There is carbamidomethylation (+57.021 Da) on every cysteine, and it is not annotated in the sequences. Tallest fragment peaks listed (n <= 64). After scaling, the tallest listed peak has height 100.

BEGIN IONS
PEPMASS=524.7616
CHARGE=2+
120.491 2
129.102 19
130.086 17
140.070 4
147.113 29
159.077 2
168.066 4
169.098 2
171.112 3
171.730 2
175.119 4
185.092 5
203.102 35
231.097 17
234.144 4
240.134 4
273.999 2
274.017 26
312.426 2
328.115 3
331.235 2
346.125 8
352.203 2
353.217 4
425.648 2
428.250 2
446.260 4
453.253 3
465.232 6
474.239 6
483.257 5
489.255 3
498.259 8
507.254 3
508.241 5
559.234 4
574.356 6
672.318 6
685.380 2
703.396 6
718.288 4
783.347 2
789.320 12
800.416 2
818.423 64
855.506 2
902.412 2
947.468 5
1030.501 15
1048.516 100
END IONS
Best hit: TEDEKDAIK, high, 99%
PTMs: none; Precursor error: +0.2 ppm; Intensity explained: 73%; Backbone bonds with an ion: 8 of 8; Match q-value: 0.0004; Measured neutral mass: 1047.509 Da; Order not fixed by the main ion series: none
Interpreted peaks: [(129.102, "y1-H2O"), (130.086, "y1-NH3"), (147.113, "y1"), (203.102, "a2"), (231.097, "b2"), (328.115, "b3-H2O"), (331.235, "y3"), (346.125, "b3"), (352.203, "y6 2+"), (428.250, "y4-H2O"), (446.260, "y4"), (465.232, "y8-H2O 2+"), (474.239, "y8 2+"), (574.356, "y5"), (685.380, "y6-H2O"), (703.396, "y6"), (718.288, "b6"), (789.320, "b7"), (800.416, "y7-H2O"), (818.423, "y7"), (902.412, "b8"), (947.468, "y8"), (1048.516, "precursor")]

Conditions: Taxonomy: Nicotiana benthamiana. Recorded for this sample: material: leaf nuclear fractions and isolated Cajal bodies; extract: fluorescence-activated sorted nuclei and particles, crosslink reversed; method: label-free, Orbitrap Exploris 480, top20 HCD; pooled peak list. Protease used: trypsin. Note that fragments of known charge are reported as if singly charged.